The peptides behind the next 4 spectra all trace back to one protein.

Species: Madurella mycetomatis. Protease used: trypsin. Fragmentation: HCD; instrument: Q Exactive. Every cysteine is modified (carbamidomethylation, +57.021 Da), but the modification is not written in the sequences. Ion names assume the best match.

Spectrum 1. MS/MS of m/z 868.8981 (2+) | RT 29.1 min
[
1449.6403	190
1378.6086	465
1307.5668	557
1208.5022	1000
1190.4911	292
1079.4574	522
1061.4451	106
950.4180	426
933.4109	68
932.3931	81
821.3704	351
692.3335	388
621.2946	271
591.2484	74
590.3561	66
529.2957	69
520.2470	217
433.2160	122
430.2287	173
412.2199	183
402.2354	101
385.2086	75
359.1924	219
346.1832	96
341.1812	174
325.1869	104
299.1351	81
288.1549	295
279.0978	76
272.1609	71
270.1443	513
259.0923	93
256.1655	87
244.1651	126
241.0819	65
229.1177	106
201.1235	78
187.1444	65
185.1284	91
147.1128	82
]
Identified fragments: 185.13 (int. LA); 201.12 (int. SL); 229.12 (int. VE); 241.08 (int. EE-H2O); 256.17 (int. LAA); 259.09 (int. EE); 270.14 (b3-H2O); 272.16 (int. SLA); 288.15 (b3); 341.18 (b4-H2O); 346.18 (y4); 359.19 (b4); 402.24 (a5); 412.22 (b5-H2O); 430.23 (b5); 433.22 (y5); 520.25 (y6); 529.30 (b6); 621.29 (y7); 692.33 (y8); 821.37 (y9); 950.42 (y10); 1061.45 (y11-H2O); 1079.46 (y11); 1190.49 (y12-H2O); 1208.50 (y12); 1307.57 (y13); 1378.61 (y14); 1449.64 (y15)
Match: SSLAAVEEEEATSSGGGR
Est. probability: 0.99

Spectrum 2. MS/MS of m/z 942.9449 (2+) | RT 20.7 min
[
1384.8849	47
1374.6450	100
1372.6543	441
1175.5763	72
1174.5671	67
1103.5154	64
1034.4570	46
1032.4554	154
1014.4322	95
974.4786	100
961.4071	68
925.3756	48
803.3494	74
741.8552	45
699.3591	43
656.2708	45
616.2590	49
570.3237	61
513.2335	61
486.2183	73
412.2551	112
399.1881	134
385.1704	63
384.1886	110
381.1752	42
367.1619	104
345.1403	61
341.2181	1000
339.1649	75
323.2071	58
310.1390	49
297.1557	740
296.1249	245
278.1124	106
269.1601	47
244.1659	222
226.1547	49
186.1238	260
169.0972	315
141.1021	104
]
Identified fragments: 141.10 (int. PA-CO); 169.10 (int. PA); 226.15 (y2-H2O); 244.17 (y2); 296.12 (b3-H2O); 297.16 (int. PAQ); 323.21 (y3-H2O); 341.22 (y3); 367.16 (b4-H2O); 384.19 (int. SPAQ); 385.17 (b4); 399.19 (int. PTAE); 412.26 (y4); 486.22 (int. PTAES); 513.23 (b5); 570.32 (y6); 699.36 (y7); 741.86 (y15-H2O(2+)); 974.48 (y10); 1103.52 (y11); 1174.57 (y12); 1175.58 (y12 iso1); 1372.65 (y14)
Match: ESPAQPTAESSTESAAPPK
Est. probability: 0.99

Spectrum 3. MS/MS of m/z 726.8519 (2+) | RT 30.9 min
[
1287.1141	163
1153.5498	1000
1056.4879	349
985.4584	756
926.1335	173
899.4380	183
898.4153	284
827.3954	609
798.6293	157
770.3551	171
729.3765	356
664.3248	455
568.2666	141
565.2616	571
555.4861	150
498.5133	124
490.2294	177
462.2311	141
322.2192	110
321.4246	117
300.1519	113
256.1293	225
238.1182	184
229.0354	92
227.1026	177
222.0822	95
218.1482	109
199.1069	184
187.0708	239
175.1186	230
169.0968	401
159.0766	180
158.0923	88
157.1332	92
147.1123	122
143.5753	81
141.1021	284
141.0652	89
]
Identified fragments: 141.10 (int. PA-CO); 158.09 (y1-NH3); 159.08 (a2); 169.10 (int. PA); 175.12 (y1); 187.07 (b2); 238.12 (int. PAS-H2O); 256.13 (int. PAS); 300.15 (b3); 490.23 (int. PASAY); 565.26 (y5); 568.27 (y11-H2O(2+)); 664.32 (y6); 827.40 (y7); 898.42 (y8); 985.46 (y9); 1056.49 (y10); 1153.55 (y11)
Match: GELPASAYVSSSER
Est. probability: 0.99

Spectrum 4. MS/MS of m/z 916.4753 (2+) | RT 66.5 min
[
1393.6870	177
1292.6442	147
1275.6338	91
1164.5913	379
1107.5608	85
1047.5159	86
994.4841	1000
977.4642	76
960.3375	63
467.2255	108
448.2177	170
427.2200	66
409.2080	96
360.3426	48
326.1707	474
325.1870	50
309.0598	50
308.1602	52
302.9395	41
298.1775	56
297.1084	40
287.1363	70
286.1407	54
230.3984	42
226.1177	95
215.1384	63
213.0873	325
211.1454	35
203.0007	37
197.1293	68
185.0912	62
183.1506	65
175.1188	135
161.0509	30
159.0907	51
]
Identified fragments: 175.12 (y1); 183.15 (a2); 185.09 (int. PS); 197.13 (int. LT-H2O); 211.15 (b2); 213.09 (int. PD); 215.14 (int. LT); 286.14 (int. PST); 287.14 (y2-NH3); 298.18 (a3); 308.16 (b3-H2O); 326.17 (b3); 427.22 (int. PDLT); 467.23 (y3); 977.46 (y8-NH3); 994.48 (y8); 1107.56 (y9); 1164.59 (y10); 1275.63 (y11-NH3); 1292.64 (y11); 1393.69 (y12)
Match: LPDLTQGIPSTLEYER
Est. probability: 0.99

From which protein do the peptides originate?
Mitochondrial import inner membrane translocase subunit TIM50 (MMYC01_200612, A0A175WH51).

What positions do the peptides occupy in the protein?
ESPAQPTAESSTESAAPPK (78-96), LPDLTQGIPSTLEYER (114-129), SSLAAVEEEEATSSGGGR (136-153), GELPASAYVSSSER (156-169).

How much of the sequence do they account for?
Residue count: 67 covered of 548 total (12%).